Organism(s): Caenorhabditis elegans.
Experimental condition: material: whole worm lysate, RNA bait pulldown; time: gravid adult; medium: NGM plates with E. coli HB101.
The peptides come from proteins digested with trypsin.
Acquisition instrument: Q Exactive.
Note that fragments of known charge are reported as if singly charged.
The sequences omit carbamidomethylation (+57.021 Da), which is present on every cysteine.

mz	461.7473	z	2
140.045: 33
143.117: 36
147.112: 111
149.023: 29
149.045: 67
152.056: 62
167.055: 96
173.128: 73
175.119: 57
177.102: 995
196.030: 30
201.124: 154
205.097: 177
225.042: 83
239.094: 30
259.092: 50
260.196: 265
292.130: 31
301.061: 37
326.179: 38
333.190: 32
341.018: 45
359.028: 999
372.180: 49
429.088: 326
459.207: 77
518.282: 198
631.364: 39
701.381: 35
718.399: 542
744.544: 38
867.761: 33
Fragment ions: 177.102 -> a(2); 718.399 -> y(6); 260.196 -> y(2); 518.282 -> y(4); 205.097 -> b(2); 201.124 -> internal-SL; 147.112 -> y(1); 459.207 -> internal-SLQ[Deamidated]E; 173.128 -> internal-SL-CO; 259.092 -> internal-Q[Deamidated]E; 631.364 -> y(5); 292.130 -> b(3)
Call: GFSLQ[Deamidated]ELK, 0.98
Mass error: -0.8 ppm
Protein match: Large ribosomal subunit protein eL13 (rpl-13, P91128)
Residues: 75-82
Organism: Caenorhabditis elegans
Residues whose order the peaks leave open: G1-F2, Q5-E6